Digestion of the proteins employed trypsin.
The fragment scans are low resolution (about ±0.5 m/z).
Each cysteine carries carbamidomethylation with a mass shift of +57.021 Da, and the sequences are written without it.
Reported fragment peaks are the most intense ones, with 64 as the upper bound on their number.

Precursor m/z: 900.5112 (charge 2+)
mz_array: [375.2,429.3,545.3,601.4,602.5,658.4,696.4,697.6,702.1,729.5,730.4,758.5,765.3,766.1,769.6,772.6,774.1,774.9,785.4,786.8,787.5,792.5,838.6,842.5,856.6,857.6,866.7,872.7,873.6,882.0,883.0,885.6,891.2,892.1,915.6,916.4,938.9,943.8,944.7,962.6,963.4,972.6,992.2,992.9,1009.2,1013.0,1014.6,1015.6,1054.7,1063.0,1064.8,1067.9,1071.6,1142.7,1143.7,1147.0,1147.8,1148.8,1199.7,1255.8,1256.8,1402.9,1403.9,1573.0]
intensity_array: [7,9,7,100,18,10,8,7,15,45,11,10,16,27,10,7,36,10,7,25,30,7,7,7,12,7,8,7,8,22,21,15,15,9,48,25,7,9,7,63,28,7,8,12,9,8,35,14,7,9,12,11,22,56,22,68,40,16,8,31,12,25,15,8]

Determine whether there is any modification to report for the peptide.
No, none to report.

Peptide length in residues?
A total of 15 residues.

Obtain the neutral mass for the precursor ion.
First m/z − 1.00728, then × 2: 1799.008 Da.

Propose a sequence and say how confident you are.
VQGLFIQVWKPESLR
Confidence in the match: 0.99
Other possibilities: nothing close

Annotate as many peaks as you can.
y5 at 601.4; y9 at 1142.7; y7 at 915.6; y6 at 729.5; y8 at 1014.6; y10 at 1255.8; y11 at 1402.9; y7+i at 916.4; y9+i at 1143.7; b9 at 1071.6; y5+i at 602.5; b8 at 885.6; y11(2+) at 702.1; y11+i at 1403.9; y8+i at 1015.6; y10+i at 1256.8; y6+i at 730.4; b6 at 658.4; y12(2+) or a7 at 758.5; y13 at 1573.0; b10 at 1199.7; b9-NH3 at 1054.7; y3 at 375.2; b5 at 545.3

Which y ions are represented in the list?
y3, y5, y6, y7, y8, y9, y10, y11 and y13.

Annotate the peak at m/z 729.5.
The peak at m/z 729.5 belongs to y6, i.e. the last 6 residues (KPESLR), charge 1+.

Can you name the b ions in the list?
b5, b6, b8, b9 and b10.

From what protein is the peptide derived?
RCC1-like domain-containing protein (CHLRE_12g498450v5, A8JGJ7), residues 247 to 261.